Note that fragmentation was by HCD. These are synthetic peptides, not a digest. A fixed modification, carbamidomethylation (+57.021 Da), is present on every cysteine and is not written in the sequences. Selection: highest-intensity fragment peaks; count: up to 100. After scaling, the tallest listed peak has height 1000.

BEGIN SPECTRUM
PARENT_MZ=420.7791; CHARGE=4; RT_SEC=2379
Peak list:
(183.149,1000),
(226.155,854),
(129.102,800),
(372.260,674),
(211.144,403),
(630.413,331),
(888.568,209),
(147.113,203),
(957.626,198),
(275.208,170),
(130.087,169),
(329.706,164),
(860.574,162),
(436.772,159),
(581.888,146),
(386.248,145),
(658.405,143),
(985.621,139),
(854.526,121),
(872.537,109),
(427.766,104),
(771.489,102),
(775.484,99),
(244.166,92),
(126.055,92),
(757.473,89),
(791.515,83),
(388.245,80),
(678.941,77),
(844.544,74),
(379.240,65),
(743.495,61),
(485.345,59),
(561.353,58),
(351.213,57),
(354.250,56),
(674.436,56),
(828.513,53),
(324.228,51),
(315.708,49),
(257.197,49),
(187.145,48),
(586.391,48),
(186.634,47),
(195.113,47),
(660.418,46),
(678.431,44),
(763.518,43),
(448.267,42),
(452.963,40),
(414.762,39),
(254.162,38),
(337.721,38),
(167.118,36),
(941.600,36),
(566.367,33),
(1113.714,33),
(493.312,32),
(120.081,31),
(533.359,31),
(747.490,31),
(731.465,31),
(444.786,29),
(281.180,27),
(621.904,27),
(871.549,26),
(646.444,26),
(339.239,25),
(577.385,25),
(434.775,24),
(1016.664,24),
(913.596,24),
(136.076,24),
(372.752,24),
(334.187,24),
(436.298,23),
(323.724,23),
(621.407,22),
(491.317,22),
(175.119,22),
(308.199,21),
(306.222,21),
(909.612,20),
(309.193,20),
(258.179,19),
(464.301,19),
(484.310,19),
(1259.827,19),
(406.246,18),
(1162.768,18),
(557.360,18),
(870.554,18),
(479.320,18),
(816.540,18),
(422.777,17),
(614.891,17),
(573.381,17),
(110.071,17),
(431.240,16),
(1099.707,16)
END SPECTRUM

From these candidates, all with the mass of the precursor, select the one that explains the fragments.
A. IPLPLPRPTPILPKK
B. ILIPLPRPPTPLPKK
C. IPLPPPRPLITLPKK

C fits best. Matches among the b and y ions: 13 for A, 5 for B and 20 for C.

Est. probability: 99%
Peak annotations: y1 +K 147.113; y2 +K 275.208; y3 +P 372.260; y3^2+ 186.634; y4 +L 485.345; y5 +T 586.391; y8 +PLI 909.612; y9^2+ +R 533.359; y10 +P 1162.768; y10^2+ 581.888; y11 +P 1259.827; y11^2+ 630.413; y12^2+ +P 678.941; y12^3+ 452.963; b2 +IP 211.144; b3 +L 324.228; b7 771.489; b7^2+ 386.248; b8^2+ +P 434.775; b9^2+ +L 491.317; y1-H2O 129.102; y1-NH3 130.087; y2-H2O 257.197; y2-NH3 258.179; y3-H2O 354.250; y11-H2O^2+ 621.407; y11-NH3^2+ 621.904; b3-H2O 306.222; a2 183.149; a7 743.495; int(PP-CO) 167.118; int(PP) 195.113; int(PK) 226.155; int(PR) 254.162; int(PLP) 308.199; int(LPK) 339.239; int(PPR) 351.213; int(PPPR) 448.267; int(PRPL) 464.301; int(PPRPL) 561.353; int(PRPLI) 577.385; int(PLPPPR) 658.405; int(PPRPLI) 674.436; int(PRPLIT) 678.431